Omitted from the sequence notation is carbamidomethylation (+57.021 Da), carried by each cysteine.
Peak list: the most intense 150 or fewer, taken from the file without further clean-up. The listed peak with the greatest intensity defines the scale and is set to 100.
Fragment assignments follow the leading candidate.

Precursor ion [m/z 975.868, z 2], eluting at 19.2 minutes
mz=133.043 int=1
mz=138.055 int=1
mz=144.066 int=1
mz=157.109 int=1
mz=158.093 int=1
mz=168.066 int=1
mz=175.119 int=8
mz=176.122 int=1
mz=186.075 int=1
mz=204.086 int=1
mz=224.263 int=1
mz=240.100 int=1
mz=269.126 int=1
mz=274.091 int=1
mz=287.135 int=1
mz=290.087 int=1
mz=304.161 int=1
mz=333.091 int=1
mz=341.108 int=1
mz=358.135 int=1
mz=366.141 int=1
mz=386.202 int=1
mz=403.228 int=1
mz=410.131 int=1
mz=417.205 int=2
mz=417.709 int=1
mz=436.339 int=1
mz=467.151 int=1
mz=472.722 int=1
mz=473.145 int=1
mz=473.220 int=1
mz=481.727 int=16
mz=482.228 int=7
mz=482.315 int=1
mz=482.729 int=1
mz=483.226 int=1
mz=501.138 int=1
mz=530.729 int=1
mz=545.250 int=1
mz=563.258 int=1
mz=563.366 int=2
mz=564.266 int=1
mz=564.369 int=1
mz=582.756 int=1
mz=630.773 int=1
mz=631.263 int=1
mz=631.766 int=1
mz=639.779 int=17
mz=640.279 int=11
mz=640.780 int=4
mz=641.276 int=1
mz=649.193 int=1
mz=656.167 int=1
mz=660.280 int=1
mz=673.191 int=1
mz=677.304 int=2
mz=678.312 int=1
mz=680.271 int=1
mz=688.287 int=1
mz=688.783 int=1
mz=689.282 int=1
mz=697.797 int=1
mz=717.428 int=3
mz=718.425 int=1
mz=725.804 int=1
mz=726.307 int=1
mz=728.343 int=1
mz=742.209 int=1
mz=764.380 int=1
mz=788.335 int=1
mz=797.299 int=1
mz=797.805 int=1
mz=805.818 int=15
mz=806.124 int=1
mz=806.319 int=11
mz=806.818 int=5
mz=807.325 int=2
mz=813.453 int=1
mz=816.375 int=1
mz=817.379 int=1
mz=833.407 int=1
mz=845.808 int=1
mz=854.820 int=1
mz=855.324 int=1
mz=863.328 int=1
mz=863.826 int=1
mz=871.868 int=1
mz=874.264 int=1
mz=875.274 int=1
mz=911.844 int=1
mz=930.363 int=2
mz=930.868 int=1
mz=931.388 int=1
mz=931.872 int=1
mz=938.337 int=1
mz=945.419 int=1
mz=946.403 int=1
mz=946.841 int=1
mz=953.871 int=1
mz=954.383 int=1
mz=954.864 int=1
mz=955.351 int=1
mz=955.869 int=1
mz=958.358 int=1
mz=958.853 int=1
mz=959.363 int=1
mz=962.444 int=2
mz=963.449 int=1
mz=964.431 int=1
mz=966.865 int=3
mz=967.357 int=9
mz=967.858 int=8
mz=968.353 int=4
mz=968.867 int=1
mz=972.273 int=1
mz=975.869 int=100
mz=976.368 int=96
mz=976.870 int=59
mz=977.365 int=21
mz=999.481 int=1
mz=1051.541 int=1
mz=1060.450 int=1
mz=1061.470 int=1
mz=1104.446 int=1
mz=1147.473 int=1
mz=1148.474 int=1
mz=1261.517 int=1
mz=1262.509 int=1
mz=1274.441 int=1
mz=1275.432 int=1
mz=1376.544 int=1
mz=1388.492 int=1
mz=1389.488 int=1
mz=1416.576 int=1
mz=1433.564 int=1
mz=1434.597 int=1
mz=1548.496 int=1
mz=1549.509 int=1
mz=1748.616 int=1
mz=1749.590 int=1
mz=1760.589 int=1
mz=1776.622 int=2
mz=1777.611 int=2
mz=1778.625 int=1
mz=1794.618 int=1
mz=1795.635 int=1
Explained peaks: 975.869 precursor^2+, 976.368 precursor^2+ M+1, 976.870 precursor^2+ M+2, 977.365 precursor^2+ M+3, 639.779 y10^2+, 805.818 y13^2+, 806.319 y13^2+ M+1, 640.279 y10^2+ M+1, 967.357 precursor-NH3^2+, 175.119 y1, 967.858 precursor-NH3^2+ M+1, 806.818 y13^2+ M+2, 640.780 y10^2+ M+2, 968.353 precursor-NH3^2+ M+2, 966.865 precursor-H2O^2+, 1776.622 b15, 1777.611 b15 M+1, 962.444 y7, 677.304 y5, 807.325 y13^2+ M+3, 631.263 y10-NH3^2+, 563.258 y4, 1147.473 y9-NH3, 797.299 y13-NH3^2+, 1778.625 b15 M+2, 963.449 y7 M+1, 304.161 y2, 287.135 y2-NH3, 945.419 y7-NH3, 133.043 imm C(cam), 1433.564 y12-NH3, 854.820 y14-NH3^2+, 403.228 y3, 582.756 y9^2+, 688.783 y11-NH3^2+, 874.264 b8, 1060.450 y8-NH3, 725.804 y12^2+, 341.108 b3, 797.805 y13-NH3^2+ M+1, 673.191 b6, 1274.441 b11, 833.407 y6, 631.766 y10-NH3^2+ M+1, 863.328 y14^2+, 1388.492 b12, 158.093 y1-NH3, 726.307 y12^2+ M+1, 501.138 b4, 816.375 y6-NH3, 1261.517 y10-NH3, 863.826 y14^2+ M+1, 1376.544 y11-NH3, 1262.509 y10-NH3 M+1, 689.282 y11-NH3^2+ M+1, 688.287 y11-H2O^2+, 660.280 y5-NH3, 473.145 a4, 1748.616 a15, 855.324 y14-NH3^2+ M+1, 678.312 y5 M+1, 911.844 y15-NH3^2+, 630.773 y10-H2O^2+, 1549.509 b13 M+1, 972.273 b9-NH3, 157.109 y1-H2O, 564.266 y4 M+1, 1548.496 b13, 817.379 y6-NH3 M+1, 530.729 y8-NH3^2+, 1148.474 y9-NH3 M+1, 176.122 y1 M+1, 875.274 b8 M+1, 1389.488 b12 M+1, 386.202 y3-NH3, 545.250 y4-H2O, 656.167 b6-NH3
Best candidate: (-17.03)-QNDCGDNSDERNCVER (confidence 99%)
Calculated monoisotopic mass: 1949.7228 Da; Share of listed intensity explained: 87%; Cleavages seen: 13 of 15; Protein: Complement component 6, duplicate 2 (LOC127370008, A0A8C4NZE6); Position in protein: 257-272; Species: Dicentrarchus labrax; Residues the ladder does not order: Q1-N2, G5-D6

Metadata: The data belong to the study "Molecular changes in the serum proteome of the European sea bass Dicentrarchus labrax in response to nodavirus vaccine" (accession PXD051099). The sample was obtained from Dicentrarchus labrax. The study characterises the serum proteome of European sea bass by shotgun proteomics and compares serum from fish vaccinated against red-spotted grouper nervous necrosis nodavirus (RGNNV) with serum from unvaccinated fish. Experimental condition: material: blood serum. Protease used: trypsin. These spectra were measured on Orbitrap Exploris 480.